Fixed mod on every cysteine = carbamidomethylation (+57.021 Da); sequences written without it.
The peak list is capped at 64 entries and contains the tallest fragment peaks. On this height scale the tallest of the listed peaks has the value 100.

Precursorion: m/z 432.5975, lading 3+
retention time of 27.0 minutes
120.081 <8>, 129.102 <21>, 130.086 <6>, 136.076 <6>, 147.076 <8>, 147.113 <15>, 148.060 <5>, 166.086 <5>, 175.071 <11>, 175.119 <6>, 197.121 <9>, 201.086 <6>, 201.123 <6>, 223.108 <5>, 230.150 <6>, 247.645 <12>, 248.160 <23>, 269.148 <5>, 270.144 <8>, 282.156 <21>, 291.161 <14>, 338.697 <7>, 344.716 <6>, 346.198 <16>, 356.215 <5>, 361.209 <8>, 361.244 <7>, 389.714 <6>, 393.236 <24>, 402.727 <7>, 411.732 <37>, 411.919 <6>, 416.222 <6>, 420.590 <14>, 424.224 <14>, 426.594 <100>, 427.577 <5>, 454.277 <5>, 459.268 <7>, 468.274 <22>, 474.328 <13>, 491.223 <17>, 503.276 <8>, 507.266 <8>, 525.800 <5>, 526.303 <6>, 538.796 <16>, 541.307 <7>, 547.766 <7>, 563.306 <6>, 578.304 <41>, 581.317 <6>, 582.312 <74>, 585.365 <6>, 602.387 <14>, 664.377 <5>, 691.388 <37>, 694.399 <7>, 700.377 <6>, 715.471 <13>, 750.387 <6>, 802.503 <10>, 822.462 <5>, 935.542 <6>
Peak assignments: 120.08: b2-NH3++, 129.10: y1-H2O, 130.09: y1-NH3, 147.11: y1, 197.12: b3++, 201.12: int. SL, 230.15: y2-H2O, 247.65: b4++, 248.16: y2, 282.16: b5-H2O++, 291.16: b5++, 338.70: b6-H2O++, 361.24: y3, 393.24: b3, 402.73: b7-H2O++, 411.73: b7++, 426.59: precursor-H2O+++, 459.27: b8-H2O++, 468.27: b8++, 474.33: y4, 563.31: b5-H2O, 581.32: b5, 585.37: y5-NH3, 602.39: y5, 694.40: b6, 715.47: y6, 802.50: y7, 822.46: b7, 935.54: b8
Suggested sequence: RVHTSLQLITK
Posterior probability: 99%
Modifications: none
Chemical formula: C57H102N18O16
Explained intensity: 52%
Backbone bonds with an ion: 8 of 10
Order not fixed by the main ion series: R1-H3

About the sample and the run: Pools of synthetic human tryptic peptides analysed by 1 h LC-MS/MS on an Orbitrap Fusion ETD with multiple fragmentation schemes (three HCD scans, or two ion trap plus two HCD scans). The sample: run type: standard. Fragmentation | HCD. The peptides are synthetic standards.